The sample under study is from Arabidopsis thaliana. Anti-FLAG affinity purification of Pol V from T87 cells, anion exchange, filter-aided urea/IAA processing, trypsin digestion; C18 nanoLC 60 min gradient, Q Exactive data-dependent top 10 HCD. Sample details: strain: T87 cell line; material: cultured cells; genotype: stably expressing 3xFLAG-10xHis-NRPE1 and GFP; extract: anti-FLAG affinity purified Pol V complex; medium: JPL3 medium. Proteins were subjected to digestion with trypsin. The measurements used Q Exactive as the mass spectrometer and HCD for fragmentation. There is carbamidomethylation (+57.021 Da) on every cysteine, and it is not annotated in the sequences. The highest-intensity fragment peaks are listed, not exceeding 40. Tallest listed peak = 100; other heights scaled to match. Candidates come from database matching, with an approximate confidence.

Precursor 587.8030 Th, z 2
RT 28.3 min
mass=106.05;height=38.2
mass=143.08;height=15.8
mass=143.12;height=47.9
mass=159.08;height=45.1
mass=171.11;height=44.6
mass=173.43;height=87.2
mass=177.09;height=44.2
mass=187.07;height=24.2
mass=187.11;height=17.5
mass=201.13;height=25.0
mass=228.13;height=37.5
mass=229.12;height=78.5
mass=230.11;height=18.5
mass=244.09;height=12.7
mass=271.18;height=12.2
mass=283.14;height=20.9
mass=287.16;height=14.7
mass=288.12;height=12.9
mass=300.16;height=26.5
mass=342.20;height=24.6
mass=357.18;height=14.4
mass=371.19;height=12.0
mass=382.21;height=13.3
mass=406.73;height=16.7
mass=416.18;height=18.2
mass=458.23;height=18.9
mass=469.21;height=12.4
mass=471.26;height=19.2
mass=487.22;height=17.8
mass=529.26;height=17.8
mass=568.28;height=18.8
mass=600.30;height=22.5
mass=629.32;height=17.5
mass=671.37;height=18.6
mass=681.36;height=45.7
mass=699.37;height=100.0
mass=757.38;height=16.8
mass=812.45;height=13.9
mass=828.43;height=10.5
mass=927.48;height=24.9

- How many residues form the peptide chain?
  The peptide is 13 residues long.

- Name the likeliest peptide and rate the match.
  VAGATADILDAAS 99%

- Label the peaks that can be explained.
  106.05  y1 +S
177.09  y2 +A
171.11  b2 +VA
228.13  b3 +G
471.26  b6 +ATA
699.37  b8 +DI
812.45  b9 +L
927.48  b10 +D
159.08  y2-H2O
230.11  y3-H2O
458.23  y5-H2O
757.38  y8-H2O
382.21  b5-H2O
568.28  b7-H2O
681.36  b8-H2O
143.12  a2
671.37  a8
143.08  internal AA
187.07  internal AD
201.13  internal DI-CO
229.12  internal DI
288.12  internal TAD
300.16  internal ADI
342.20  internal DIL
371.19  internal LDAA

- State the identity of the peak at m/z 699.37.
  m/z 699.37 is b8: the first 8 residues (VAGATADI), charge 1+.